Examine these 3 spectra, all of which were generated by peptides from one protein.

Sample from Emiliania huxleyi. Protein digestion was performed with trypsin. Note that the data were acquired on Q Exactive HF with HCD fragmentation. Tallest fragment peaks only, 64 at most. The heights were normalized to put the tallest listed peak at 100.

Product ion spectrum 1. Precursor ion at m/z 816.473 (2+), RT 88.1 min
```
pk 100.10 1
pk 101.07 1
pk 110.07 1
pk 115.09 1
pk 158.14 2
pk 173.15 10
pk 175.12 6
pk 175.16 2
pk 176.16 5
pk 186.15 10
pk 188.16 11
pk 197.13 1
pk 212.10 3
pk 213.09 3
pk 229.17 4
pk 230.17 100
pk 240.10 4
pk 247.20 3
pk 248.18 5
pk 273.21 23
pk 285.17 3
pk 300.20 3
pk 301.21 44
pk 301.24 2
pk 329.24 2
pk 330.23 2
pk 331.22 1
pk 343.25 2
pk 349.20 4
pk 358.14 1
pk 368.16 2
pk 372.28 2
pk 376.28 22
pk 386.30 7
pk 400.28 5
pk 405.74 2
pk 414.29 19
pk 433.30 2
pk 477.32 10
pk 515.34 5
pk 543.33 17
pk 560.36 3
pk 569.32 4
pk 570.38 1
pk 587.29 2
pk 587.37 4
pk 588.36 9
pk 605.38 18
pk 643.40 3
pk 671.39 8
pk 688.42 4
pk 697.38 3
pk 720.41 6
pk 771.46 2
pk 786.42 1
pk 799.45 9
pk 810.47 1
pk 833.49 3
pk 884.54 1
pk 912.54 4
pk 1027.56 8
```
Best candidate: (+229.16)-ALEQQIDQTK(+229.16), confident, 99%
Marked peaks: 101.07 imm. Q; 230.17 tag ion; 273.21 a1; 301.21 b1; 376.28 y1; 386.30 a2; 414.29 b2; 477.32 y2; 515.34 a3; 543.33 b3; 587.37 y3-H2O; 588.36 y3-NH3; 605.38 y3; 643.40 a4; 671.39 b4; 720.41 y4; 771.46 a5; 799.45 b5; 833.49 y5; 884.54 a6; 912.54 b6; 1027.56 b7

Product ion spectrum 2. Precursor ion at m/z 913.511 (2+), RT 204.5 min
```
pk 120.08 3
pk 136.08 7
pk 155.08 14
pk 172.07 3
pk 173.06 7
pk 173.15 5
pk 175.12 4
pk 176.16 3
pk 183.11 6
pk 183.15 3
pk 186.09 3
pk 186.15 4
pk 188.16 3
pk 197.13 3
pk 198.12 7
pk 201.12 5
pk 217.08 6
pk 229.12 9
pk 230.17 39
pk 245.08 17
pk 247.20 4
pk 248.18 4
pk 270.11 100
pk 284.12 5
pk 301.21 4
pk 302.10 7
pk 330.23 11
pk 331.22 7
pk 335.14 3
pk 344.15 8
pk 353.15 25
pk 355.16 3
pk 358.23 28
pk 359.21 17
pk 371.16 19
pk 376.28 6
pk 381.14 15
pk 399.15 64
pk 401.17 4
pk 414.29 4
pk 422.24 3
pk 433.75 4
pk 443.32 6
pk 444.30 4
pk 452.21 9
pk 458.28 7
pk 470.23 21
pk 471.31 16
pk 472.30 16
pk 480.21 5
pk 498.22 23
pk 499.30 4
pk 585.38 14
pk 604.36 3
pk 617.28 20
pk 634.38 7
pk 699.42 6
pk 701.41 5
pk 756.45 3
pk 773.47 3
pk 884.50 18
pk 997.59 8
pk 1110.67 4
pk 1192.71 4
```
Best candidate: (+229.16)-ELINGQLLVPGDEVT, confident, 99%
Marked peaks: 201.12 y2-H2O; 230.17 tag ion; 331.22 a1; 359.21 b1; 444.30 a2; 472.30 b2; 585.38 b3; 617.28 y6; 699.42 b4; 756.45 b5; 884.50 b6; 997.59 b7; 1110.67 b8; 1192.71 b9-NH3

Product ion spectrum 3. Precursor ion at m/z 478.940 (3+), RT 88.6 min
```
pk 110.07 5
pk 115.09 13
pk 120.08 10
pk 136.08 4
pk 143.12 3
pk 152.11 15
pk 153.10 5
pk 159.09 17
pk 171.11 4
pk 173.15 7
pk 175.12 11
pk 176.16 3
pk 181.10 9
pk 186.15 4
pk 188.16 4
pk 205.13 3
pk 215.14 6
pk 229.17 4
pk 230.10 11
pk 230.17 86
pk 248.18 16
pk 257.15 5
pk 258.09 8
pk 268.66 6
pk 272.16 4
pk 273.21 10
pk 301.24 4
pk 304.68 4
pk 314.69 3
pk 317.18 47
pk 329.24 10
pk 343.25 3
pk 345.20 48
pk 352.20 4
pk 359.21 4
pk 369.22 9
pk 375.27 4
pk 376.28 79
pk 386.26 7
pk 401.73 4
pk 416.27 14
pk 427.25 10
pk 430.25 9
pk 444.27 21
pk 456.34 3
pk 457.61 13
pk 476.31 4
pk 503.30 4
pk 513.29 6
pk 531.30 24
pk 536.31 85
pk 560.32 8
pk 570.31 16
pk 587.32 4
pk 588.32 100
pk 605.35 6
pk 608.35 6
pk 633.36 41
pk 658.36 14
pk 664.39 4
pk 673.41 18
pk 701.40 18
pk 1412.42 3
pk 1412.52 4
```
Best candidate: (+229.16)-DVSGLTPC(+57.02)K(+229.16), confident, 99%
Marked peaks: 143.12 internal GL-CO; 171.11 internal GL; 215.14 internal LT; 230.10 internal PC(+57.02)-CO; 230.17 tag ion; 258.09 internal PC(+57.02); 268.66 y2^2; 272.16 internal GLT; 317.18 y3^2; 345.20 b1; 376.28 y1; 416.27 a2; 444.27 b2; 503.30 a3; 513.29 b3-H2O; 531.30 b3; 536.31 y2; 560.32 a4; 570.31 b4-H2O; 588.32 b4; 633.36 y3; 673.41 a5; 701.40 b5

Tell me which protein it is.
Photosystem I reaction center subunit III (psaF, Q4G3B9).

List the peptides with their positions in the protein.
DVSGLTPCK (24-32), ALEQQIDQTK (64-73), ELINGQLLVPGDEVT (166-180).

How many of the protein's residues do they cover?
Covered: 34 of 184 residues = 18%.